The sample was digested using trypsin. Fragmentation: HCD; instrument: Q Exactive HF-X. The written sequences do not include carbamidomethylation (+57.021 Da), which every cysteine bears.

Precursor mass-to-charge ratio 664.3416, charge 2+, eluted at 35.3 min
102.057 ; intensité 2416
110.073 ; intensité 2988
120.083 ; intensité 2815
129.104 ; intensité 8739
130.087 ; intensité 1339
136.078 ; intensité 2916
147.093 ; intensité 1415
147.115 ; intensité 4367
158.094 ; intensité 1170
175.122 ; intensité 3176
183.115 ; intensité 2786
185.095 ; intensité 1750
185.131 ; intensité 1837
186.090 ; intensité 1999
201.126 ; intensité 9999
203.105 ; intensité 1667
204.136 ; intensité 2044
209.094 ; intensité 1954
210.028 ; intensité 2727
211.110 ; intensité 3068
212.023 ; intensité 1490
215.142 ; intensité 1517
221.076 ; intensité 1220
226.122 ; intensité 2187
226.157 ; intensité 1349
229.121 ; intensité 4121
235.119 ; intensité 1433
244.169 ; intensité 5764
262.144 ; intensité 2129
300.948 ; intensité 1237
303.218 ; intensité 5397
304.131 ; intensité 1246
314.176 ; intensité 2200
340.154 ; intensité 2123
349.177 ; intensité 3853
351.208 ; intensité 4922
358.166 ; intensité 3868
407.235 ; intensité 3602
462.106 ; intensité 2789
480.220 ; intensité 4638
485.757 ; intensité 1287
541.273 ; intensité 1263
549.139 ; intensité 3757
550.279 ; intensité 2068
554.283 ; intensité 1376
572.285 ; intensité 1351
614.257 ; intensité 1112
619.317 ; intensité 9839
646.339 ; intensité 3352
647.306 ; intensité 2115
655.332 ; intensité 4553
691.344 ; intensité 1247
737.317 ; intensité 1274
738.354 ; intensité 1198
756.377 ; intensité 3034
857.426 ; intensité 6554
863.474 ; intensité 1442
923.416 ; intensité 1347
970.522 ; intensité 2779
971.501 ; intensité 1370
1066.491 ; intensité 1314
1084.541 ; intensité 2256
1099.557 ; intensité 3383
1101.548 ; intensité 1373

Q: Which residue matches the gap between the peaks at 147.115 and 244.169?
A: A residue mass of 97.053, that of proline (P), matches the observed gap of 97.054.

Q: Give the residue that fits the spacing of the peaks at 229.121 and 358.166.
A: For a gap of 129.045, the match is glutamate (E), with residue mass 129.043.

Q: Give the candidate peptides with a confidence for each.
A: EVEITHPDYPK
Posterior probability: 99%

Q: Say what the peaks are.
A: 147.115 y1 | 244.169 y2 | 407.235 y3 | 619.317 y5 | 756.377 y6 | 857.426 y7 | 485.757 y8^2 | 1099.557 y9 | 550.279 y9^2 | 229.121 b2 | 358.166 b3 | 129.104 y1-H2O | 130.087 y1-NH3 | 226.157 y2-H2O | 541.273 y9-H2O^2 | 211.110 b2-H2O | 340.154 b3-H2O | 691.344 b6-H2O | 1066.491 b9-H2O | 102.057 a1 | 201.126 a2 | 655.332 prec-H2O^2 | 215.142 internal IT | 110.073 Imm-H | 136.078 Imm-Y

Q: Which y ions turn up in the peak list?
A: y1, y2, y3, y5, y6, y7, y8 and y9.

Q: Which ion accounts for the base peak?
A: The signal at m/z 201.126 is annotated a2: the first 2 residues (EV), charge 1+, minus CO.

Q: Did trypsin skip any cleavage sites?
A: The peptide contains none.